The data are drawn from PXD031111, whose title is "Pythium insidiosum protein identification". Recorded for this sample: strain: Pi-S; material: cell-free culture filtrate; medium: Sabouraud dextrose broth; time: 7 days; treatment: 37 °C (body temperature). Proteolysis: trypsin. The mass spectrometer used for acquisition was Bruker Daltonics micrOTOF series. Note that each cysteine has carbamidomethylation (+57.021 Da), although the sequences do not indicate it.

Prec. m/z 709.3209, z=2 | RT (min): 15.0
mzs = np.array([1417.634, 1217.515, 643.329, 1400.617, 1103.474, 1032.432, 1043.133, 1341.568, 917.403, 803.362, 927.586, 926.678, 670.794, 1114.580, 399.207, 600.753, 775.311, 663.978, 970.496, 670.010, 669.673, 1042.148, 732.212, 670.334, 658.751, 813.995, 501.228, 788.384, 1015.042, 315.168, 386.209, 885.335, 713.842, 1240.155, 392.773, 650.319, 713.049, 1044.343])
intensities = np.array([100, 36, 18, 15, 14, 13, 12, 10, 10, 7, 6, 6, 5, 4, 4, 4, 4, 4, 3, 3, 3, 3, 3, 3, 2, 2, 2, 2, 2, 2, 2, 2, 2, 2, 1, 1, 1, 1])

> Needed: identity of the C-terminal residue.
Arginine, R.

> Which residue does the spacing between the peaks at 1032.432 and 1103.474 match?
The separation is 71.042, consistent with alanine (A) at residue mass 71.037.

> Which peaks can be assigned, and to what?
315.168 = b3; 386.209 = b4; 399.207 = y3; 501.228 = b5; 600.753 = y10-NH3²⁺; 643.329 = y5; 775.311 = b7; 803.362 = y6; 917.403 = y7; 1032.432 = y8; 1103.474 = y9; 1217.515 = y10; 1417.634 = prec

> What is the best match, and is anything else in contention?
SINADNCPFSHR
Estimated probability: 0.99